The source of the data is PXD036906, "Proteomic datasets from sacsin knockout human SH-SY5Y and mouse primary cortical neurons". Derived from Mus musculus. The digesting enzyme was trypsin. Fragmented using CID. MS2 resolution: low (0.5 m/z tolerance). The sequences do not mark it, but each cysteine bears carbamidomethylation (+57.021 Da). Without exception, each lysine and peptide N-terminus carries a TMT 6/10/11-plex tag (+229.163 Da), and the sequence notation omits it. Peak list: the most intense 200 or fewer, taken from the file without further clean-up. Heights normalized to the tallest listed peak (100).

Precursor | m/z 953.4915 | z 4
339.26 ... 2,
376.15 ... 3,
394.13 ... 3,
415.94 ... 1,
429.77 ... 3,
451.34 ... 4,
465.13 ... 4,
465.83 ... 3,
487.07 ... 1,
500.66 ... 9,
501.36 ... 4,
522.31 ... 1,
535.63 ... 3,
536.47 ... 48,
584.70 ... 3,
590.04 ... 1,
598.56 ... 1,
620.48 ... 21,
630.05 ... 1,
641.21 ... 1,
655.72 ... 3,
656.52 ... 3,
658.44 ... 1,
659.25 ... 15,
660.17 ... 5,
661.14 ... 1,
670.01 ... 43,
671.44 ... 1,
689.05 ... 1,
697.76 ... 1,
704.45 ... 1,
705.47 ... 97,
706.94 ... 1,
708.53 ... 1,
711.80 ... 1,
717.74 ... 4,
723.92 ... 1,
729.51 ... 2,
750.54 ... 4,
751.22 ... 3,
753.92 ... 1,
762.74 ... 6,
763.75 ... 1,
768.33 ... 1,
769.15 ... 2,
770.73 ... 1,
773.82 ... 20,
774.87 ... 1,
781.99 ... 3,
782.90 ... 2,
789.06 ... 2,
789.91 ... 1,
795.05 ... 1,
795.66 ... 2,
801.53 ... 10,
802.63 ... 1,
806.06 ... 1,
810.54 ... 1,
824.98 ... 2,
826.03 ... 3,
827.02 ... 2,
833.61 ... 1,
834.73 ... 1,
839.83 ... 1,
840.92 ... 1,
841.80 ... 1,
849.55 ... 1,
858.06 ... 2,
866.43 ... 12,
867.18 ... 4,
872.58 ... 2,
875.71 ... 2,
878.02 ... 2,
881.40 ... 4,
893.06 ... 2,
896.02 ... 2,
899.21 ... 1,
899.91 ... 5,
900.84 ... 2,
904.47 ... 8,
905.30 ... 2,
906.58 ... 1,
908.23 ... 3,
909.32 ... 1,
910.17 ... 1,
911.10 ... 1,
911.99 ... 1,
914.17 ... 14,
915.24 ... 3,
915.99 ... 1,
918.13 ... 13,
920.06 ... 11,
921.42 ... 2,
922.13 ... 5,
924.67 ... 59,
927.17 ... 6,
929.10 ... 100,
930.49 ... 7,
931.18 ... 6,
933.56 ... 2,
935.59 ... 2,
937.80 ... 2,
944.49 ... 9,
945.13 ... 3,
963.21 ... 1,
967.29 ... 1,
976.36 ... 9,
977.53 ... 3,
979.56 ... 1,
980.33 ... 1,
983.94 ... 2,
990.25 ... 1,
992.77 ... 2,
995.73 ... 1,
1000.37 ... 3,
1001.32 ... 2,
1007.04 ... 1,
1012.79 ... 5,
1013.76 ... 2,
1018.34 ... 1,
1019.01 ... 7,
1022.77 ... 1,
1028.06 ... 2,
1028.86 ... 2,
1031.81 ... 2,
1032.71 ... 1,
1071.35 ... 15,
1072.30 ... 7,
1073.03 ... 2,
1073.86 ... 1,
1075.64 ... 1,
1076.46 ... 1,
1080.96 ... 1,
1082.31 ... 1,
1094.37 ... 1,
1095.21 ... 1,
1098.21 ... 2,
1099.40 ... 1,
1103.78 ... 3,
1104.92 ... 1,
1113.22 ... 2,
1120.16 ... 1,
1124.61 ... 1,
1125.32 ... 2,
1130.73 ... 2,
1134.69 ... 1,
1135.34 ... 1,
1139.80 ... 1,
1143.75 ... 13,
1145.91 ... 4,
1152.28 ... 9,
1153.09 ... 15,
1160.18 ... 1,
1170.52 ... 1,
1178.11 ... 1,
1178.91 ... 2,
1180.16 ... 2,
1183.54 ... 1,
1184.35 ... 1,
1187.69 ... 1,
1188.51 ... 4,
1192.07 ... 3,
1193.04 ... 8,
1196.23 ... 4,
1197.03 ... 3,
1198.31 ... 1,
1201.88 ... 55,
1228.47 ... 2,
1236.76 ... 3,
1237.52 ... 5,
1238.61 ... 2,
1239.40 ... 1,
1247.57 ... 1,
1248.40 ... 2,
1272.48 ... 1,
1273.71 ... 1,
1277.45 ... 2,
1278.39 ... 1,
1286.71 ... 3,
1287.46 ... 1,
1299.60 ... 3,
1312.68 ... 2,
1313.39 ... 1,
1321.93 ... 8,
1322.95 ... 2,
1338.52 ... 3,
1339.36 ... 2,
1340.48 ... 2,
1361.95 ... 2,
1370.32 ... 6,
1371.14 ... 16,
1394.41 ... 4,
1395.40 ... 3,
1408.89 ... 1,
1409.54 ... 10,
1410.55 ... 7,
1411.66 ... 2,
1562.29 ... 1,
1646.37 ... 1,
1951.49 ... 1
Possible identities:
  KAEAAAAPAVAPGPAQPGHVS(ph)PTPATTS(ph)PGEK: moderate
  KAEAAAAPAVAPGPAQPGHVSPT(ph)PATTS(ph)PGEK: very low
  KAEAAAAPAVAPGPAQPGHVS(ph)PTPATT(ph)SPGEK: very low
  KAEAAAAPAVAPGPAQPGHVS(ph)PTPAT(ph)TSPGEK: very low
These differ only in where the modification sits.
Source protein: Numb-like protein (Numbl, O08919)
Taxon: Mus musculus
Observed mass: 3809.937 Da
Ions assigned under the best match:
376.15	y1
394.13	b3^2+
500.66	b6^2+
536.47	b7^2+
584.70	b8^2+
620.48	b9^2+
659.25	y4
660.17	y4 13C
670.01	b10^2+
705.47	b11^2+
801.53	y21^3+
826.03	y5
827.02	y5 13C
866.43	b15^2+
914.17	y25^3+
929.10	parent-98^4+
976.36	y16^2+
1000.37	b6
1071.35	b7
1072.30	b7 13C
1103.78	y20-98^2+
1143.75	y20-18^2+
1152.28	y21-98^2+
1153.09	y20^2+
1196.23	y9
1197.03	y9 13C
1201.88	y21^2+
1236.76	y22^2+
1338.52	b10
1339.36	b10 13C
1371.14	y25^2+
1394.41	y11
1395.40	y11 13C
1409.54	b11
1410.55	b11 13C